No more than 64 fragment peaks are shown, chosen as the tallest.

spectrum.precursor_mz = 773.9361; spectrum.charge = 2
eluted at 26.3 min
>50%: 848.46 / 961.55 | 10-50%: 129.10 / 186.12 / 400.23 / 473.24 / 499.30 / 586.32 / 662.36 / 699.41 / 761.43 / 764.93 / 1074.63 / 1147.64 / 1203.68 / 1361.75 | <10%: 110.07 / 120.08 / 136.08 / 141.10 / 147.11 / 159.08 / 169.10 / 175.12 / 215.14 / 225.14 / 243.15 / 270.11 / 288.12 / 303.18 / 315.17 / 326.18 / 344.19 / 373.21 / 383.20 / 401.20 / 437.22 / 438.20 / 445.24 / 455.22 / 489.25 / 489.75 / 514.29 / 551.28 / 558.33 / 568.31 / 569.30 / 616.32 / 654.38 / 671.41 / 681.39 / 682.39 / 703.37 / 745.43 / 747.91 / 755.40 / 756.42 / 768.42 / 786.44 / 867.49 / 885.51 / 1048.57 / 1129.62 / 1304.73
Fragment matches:
136.08: imm. Y
159.08: int GT
169.10: b2-17
175.12: y1
186.12: b2
225.14: b3-18
243.15: b3
270.11: int GTE-18
288.12: int GTE
303.18: y3
326.18: b4-18
344.19: b4
383.20: y4-17
400.23: y4
445.24: a5
455.22: b5-18
473.24: b5
499.30: y5
558.33: a6
568.31: b6-18
586.32: b6
662.36: y6
671.41: a7
681.39: b7-18
682.39: b7-17
699.41: b7
745.43: y14^2
761.43: y7
764.93: precursor-18^2
768.42: b8-18
786.44: b8
848.46: y8
867.49: b9-18
885.51: b9
961.55: y9
1048.57: b10
1074.63: y10
1129.62: b11-18
1147.64: b11
1203.68: y11
1304.73: y12
1361.75: y13
Leading candidate: GKGTELISVYVPAGR
Confidence: 0.99
Other contenders: none close
Bonds covered: 13 of 14
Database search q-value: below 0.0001
Precursor neutral mass: 1545.858 Da
Stretches of unproven order: A13-G14

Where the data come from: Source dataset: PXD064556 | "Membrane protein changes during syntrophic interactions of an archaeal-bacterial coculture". Species listed for the study: Nitratidesulfovibrio vulgaris str. Hildenborough and Methanococcus maripaludis S2. Recorded for this sample: treatment: monoculture; material: whole cells; medium: CCMA medium, anaerobic, 37 °C; time: stationary phase. Digested with trypsin. Acquisition details: instrument Orbitrap Exploris 480, fragmentation HCD.